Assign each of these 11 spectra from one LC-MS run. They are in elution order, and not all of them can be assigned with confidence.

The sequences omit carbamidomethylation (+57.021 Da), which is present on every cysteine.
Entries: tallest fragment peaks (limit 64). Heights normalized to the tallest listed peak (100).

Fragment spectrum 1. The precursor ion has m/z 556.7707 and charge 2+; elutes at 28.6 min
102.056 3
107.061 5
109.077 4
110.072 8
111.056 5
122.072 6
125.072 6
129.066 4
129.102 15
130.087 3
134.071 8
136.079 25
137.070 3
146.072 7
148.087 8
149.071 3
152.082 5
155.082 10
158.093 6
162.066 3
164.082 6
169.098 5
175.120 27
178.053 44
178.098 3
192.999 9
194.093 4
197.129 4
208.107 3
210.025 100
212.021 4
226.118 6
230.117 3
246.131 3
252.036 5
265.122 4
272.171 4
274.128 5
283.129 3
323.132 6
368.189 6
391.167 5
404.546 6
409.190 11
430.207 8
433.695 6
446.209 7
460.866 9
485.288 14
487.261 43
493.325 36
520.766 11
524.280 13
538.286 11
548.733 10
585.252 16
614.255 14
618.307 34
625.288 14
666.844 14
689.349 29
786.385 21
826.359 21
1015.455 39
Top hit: unidentified

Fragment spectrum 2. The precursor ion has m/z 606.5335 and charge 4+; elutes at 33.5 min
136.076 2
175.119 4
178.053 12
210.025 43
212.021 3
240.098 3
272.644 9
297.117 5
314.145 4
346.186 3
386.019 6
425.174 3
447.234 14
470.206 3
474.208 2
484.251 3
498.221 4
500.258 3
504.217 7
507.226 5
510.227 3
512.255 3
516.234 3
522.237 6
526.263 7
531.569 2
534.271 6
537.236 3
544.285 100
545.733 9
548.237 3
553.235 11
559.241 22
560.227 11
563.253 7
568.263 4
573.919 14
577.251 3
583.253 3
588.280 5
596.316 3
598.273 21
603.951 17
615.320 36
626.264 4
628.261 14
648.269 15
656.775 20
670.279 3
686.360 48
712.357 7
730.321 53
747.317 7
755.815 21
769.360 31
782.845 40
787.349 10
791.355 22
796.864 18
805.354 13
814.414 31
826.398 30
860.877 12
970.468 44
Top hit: unknown

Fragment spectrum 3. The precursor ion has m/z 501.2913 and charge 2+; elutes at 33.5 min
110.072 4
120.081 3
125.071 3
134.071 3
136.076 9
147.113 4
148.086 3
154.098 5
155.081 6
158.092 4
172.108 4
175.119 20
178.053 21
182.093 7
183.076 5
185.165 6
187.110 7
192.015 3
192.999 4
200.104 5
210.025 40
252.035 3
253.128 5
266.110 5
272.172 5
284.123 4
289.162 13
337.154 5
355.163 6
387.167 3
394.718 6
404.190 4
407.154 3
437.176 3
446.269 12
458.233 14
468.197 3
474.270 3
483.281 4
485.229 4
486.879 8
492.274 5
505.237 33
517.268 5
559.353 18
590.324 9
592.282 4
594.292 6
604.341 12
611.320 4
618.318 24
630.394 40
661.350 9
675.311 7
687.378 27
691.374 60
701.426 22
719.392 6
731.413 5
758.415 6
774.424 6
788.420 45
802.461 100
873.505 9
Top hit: QATAALTVAR
Confidence in the match: 98%
Peak identities: {"158.092": "y1-17", "172.108": "a2", "175.119": "y1", "182.093": "b2-18", "183.076": "b2-17", "200.104": "b2", "284.123": "b3-17", "355.163": "b4-17", "446.269": "y4", "492.274": "prec-18^2+", "559.353": "y5", "630.394": "y6", "701.426": "y7", "802.461": "y8", "873.505": "y9"}

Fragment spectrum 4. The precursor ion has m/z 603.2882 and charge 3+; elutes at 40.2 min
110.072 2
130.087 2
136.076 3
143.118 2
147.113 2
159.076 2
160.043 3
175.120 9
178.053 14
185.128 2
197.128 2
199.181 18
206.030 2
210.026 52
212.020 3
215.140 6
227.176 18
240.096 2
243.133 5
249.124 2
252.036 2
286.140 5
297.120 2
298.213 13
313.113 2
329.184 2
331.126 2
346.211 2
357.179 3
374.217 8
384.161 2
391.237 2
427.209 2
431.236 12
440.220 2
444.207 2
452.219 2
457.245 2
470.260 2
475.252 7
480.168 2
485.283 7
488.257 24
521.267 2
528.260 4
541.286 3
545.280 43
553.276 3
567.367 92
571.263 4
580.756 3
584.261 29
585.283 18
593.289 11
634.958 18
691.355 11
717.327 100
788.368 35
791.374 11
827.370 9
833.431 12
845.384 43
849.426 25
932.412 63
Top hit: not identified

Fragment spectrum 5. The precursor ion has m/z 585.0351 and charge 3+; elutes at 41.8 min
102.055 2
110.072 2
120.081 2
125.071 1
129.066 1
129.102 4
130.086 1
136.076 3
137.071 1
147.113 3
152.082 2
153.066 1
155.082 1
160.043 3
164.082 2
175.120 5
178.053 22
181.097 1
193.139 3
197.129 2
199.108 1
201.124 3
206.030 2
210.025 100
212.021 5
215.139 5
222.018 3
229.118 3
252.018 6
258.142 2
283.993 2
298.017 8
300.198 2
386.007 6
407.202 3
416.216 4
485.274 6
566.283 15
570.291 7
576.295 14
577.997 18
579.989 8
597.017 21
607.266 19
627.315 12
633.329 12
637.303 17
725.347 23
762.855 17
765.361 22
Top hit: not identified

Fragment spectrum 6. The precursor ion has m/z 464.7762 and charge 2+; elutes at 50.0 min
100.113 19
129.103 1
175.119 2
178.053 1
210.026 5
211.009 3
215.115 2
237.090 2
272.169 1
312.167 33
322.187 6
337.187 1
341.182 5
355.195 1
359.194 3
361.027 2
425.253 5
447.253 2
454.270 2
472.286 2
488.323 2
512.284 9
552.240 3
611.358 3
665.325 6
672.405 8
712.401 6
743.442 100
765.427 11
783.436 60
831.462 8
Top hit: no confident match

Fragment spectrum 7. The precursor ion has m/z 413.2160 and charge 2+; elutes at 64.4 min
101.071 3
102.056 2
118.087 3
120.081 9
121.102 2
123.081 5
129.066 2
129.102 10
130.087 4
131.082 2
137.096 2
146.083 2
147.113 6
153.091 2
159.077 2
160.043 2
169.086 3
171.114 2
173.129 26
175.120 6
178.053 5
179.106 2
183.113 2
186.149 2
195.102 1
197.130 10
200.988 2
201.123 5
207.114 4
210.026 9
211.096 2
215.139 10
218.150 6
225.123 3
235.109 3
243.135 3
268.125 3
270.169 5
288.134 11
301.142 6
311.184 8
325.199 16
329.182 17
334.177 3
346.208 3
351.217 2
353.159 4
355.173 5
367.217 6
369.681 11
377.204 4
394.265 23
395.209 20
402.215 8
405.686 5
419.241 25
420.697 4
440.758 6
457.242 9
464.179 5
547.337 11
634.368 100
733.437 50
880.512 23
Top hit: no reliable match

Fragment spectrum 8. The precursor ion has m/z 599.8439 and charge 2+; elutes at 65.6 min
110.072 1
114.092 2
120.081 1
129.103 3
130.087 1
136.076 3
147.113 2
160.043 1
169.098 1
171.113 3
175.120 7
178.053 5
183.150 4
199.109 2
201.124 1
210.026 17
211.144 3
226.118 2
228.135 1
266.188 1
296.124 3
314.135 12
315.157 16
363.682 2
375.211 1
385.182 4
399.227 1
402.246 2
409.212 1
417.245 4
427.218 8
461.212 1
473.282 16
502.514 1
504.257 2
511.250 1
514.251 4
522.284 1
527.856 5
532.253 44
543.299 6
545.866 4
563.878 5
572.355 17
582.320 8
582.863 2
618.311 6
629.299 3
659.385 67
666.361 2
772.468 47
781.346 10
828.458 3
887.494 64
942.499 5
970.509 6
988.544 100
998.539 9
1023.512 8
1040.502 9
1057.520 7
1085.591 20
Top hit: TPIDLAKLDGR
Confidence in the match: 45%
Peak identities: {"171.113": "a2", "175.120": "y1", "199.109": "b2", "399.227": "a4", "409.212": "b4-18", "427.218": "b4", "659.385": "y6", "772.468": "y7", "887.494": "y8"}

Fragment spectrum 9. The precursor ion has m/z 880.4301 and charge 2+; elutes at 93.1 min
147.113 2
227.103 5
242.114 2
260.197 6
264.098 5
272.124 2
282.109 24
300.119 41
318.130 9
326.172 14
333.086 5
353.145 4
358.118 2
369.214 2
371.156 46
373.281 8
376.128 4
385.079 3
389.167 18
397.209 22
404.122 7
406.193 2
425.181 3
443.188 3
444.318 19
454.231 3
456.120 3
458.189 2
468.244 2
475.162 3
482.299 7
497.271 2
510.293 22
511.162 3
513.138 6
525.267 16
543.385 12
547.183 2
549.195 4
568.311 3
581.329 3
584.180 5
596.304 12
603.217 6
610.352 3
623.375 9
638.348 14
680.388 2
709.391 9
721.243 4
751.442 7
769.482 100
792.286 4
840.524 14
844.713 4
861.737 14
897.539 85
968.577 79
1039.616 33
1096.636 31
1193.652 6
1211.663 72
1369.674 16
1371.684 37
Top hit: unidentified

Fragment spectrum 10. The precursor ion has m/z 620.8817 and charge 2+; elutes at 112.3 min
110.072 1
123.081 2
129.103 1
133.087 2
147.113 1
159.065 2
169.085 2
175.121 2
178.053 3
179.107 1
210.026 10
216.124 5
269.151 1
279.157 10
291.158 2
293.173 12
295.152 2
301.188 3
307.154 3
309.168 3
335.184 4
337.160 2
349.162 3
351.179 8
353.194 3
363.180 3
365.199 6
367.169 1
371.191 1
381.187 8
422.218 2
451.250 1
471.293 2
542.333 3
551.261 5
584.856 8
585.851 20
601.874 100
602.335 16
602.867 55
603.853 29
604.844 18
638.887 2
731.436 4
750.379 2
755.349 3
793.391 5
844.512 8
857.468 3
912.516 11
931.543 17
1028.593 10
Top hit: VLPSIIQETLK
Confidence in the match: 80%
Peak identities: {"129.103": "y1-18", "147.113": "y1", "844.512": "y7", "931.543": "y8", "1028.593": "y9"}

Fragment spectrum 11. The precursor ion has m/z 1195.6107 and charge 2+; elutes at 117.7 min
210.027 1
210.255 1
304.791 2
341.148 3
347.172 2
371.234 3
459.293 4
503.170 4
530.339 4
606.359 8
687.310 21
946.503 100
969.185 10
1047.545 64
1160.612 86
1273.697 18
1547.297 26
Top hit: unassigned

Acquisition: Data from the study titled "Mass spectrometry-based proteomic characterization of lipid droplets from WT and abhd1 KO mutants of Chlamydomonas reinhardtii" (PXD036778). The sample originates from Chlamydomonas reinhardtii. Conditions of this sample: material: isolated lipid droplets; treatment: nitrogen starvation; genotype: wild type. Enzyme: trypsin. Spectra were acquired on Q Exactive HF.